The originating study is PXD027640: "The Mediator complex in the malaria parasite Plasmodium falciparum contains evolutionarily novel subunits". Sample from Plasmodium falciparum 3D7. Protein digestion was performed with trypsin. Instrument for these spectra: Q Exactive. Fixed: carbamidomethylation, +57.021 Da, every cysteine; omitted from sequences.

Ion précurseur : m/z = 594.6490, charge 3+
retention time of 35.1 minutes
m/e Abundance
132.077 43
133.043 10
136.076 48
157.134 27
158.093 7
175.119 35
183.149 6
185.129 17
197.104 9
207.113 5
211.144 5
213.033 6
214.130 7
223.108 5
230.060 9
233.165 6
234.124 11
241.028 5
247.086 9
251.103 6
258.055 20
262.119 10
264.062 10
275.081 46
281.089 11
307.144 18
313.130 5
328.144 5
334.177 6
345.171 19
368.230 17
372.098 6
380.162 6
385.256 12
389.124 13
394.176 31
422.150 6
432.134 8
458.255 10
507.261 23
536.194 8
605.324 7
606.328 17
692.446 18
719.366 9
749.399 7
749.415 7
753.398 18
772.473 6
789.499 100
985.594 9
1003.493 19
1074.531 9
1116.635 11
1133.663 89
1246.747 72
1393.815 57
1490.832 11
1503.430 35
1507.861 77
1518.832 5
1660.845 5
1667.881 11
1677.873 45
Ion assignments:
789.499  y7+
1133.663  y10+
1507.861  y13+
1246.747  y11+
1393.815  y12+
275.081  b2+
175.119  y1+
258.055  b2-NH3+
345.171  int MGR
692.446  y6+
368.230  y3-NH3+
389.124  b3+
385.256  y3+
1490.832  y13-NH3+
1667.881  y14+
234.124  int NF-CO
1116.635  y10-NH3+
458.255  int IMGR
133.043  imm(C(cam))
262.119  int NF
247.086  a2+
985.594  y9-NH3+
536.194  b4+
214.130  int GR
158.093  y1-NH3+
422.150  int CNF
183.149  int PL-CO
772.473  y7-NH3+
372.098  b3-NH3+
211.144  int PL
Peptide candidates:
1) NCNFIMGRPPPLPLR - confident
Elemental formula: C79H128N24O19S2 | Calculated monoisotopic mass: 1780.9229 Da | Mass error: +1.3 ppm | Explained intensity: 59% | From protein: Mediator of RNA polymerase II transcription subunit 7 (PF3D7_0822100, Q8IB55) | Protein positions: 73-87
Likely also present: LAYSFVLSCK/2 at m/z 594.31, with b2+ 185.129, y2+ 307.144, y3+ 394.176, y4+ 507.261, y5+ 606.328, y6+ 753.398, y8+ 1003.493, y9+ 1074.531